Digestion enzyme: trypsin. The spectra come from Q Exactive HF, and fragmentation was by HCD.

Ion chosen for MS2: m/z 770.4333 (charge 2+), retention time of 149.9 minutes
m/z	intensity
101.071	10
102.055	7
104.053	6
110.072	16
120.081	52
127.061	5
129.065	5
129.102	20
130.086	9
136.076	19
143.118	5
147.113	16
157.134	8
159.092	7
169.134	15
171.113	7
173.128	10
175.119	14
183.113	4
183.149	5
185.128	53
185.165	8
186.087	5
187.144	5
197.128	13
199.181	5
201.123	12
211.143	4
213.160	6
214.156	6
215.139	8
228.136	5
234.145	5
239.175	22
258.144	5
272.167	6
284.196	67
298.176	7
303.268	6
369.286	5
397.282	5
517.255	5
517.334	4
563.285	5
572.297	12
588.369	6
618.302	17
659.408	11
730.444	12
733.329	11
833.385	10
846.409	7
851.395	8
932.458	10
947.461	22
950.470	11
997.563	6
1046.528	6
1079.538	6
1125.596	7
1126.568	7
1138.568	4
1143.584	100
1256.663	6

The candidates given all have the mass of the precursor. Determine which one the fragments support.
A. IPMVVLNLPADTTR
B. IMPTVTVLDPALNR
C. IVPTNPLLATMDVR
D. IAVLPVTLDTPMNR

D; IAVLPVTLDTPMNR. Matching b and y ions: 3 for A, 1 for B, 2 for C and 13 for D.

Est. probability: 99%
Assignments:
104.053	immonium M
143.118	int AV-CO
157.134	a2
169.134	int PV-CO
171.113	int AV
173.128	int VT-CO
175.119	y1
183.113	int VT-H2O
183.149	int LP-CO
185.128	b2
185.165	int VL-CO
187.144	int TL-CO
197.128	int PV
201.123	int VT
211.143	int LP
213.160	int VL
215.139	int TL
284.196	b3
298.176	int PVT
369.286	a4
397.282	b4
517.255	y4
563.285	y10-H2O^2
572.297	y10^2
618.302	y5
733.329	y6
846.409	y7
947.461	y8
1046.528	y9
1143.584	y10
1256.663	y11